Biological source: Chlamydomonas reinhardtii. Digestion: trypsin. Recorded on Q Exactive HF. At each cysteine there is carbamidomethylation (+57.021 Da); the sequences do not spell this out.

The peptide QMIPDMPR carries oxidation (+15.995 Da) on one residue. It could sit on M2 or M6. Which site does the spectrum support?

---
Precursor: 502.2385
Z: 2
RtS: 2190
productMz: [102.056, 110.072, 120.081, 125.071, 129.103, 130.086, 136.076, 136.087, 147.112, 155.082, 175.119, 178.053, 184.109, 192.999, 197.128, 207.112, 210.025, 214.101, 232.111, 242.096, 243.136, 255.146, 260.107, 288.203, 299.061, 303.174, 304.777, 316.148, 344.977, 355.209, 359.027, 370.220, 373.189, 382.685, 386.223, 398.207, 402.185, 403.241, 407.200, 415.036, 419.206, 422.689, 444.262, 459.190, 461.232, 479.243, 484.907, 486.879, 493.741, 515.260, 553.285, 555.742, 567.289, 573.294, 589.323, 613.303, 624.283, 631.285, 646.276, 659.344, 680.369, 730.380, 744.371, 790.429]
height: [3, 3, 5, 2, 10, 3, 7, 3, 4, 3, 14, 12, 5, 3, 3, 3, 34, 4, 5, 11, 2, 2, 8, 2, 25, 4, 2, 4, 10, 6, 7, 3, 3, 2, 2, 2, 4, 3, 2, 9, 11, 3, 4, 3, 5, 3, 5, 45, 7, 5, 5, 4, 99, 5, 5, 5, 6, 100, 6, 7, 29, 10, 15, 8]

On the basis of y3+ at 419.206, y5+ at 631.285 and y6+ at 744.371, the site that fits is M6, not M2. The site is M6: QMIPDM[+15.9949]PR.

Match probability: 95%
Fragment matches:
y1+	175.119
a2+	232.111
b2-H2O+	242.096
y2-NH3+	255.146
b2+	260.107
y5++	316.148
y3-CH4SO+	355.209
b3+	373.189
y3-NH3+	402.185
y3+	419.206
y5-CH4SO+	567.289
y5+	631.285
y6-CH4SO+	680.369
y6+	744.371